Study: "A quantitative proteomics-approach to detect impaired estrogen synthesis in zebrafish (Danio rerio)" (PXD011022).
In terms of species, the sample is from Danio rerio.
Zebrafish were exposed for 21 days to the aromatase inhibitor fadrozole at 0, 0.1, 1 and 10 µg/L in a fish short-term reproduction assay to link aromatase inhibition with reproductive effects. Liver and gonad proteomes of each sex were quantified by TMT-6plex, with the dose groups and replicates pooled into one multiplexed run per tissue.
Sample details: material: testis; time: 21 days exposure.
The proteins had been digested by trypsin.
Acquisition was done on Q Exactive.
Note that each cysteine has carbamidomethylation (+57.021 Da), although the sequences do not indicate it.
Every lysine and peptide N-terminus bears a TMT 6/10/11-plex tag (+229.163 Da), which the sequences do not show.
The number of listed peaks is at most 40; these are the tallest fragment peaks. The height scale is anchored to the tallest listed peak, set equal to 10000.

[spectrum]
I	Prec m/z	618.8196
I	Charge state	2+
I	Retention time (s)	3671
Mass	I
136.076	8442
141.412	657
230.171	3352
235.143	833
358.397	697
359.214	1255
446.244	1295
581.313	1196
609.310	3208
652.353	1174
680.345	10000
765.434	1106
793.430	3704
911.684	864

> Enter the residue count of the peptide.
Number of residues: 8.

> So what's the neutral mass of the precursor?
With 1.00728 as the proton mass, (m/z − 1.00728) × 2 = 1235.625 Da.

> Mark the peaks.
- b(1), 359.214
- b(2), 446.244
- b(3), 609.310
- b(4), 680.345
- b(5), 793.430
- a(3), 581.313
- a(4), 652.353
- a(5), 765.434
- imm(Y), 136.076
- whole tag, 230.171

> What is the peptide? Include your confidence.
ESYAIYVY
Confidence: 98%
Also possible: n/a

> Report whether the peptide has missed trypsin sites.
No missed sites.

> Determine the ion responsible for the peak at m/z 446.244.
mz=446.244; ion=b(2); description=the first 2 residues (ES), charge 1+